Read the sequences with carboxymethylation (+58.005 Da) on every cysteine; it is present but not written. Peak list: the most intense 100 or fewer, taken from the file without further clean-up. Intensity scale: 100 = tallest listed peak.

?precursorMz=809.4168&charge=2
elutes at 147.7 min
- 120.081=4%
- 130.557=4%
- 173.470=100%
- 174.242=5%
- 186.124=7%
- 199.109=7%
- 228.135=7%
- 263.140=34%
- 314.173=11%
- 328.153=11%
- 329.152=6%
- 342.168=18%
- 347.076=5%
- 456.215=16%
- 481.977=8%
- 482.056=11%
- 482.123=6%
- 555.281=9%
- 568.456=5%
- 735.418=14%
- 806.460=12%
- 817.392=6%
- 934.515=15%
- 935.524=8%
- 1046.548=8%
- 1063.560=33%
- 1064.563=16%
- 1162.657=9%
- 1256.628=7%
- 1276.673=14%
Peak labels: 735.418 [y6]; 806.460 [y7 +A]; 934.515 [y8 +Q]; 1063.560 [y9 +E]; 1276.673 [y11 +NV]; 342.168 [b3 +(fo)-EAI]; 456.215 [b4 +N]; 555.281 [b5 +V]; 314.173 [a3]; 120.081 [immonium F]; 935.524 [y8 iso1]; 1064.563 [y9 iso1]
Sequence: (fo)-EAINVEQAFQTIAR
ID confidence: low
Neutral mass: 1616.819 Da

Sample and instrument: Taxon: Homo sapiens. Sample conditions: material: immortalized podocytes, streptavidin pulldown; treatment: BioID bait Rac1; genotype: wild type. Protein digestion was performed with trypsin. Which instrument? Orbitrap Fusion.